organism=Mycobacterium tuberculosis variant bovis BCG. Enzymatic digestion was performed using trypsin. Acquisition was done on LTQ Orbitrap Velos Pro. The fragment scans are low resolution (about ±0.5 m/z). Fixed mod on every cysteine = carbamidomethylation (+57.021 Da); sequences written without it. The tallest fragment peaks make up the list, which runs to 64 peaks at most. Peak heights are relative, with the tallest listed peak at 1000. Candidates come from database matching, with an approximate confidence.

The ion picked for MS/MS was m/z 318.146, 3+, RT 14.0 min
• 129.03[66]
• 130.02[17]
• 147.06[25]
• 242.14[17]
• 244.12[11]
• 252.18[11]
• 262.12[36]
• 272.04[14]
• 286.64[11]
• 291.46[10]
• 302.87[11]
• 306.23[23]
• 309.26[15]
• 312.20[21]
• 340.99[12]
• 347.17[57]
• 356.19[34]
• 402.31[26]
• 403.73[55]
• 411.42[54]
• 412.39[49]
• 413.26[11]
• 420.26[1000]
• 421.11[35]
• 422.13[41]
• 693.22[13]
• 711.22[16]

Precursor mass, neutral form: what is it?
It comes to 951.416 Da, via (m/z − 1.00728) × 3.

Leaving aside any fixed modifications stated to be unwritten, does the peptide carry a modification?
No, none to report.

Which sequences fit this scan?
LKECCDK (99%)

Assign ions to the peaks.
y6(2+) at 420.26, y1-H2O at 129.03, y5-H2O(2+) at 347.17, b6(2+) at 403.73, y3 at 422.13, y2 at 262.12, y5(2+) at 356.19, y1 at 147.06, precursor-H2O(3+) at 312.20, y5 at 711.22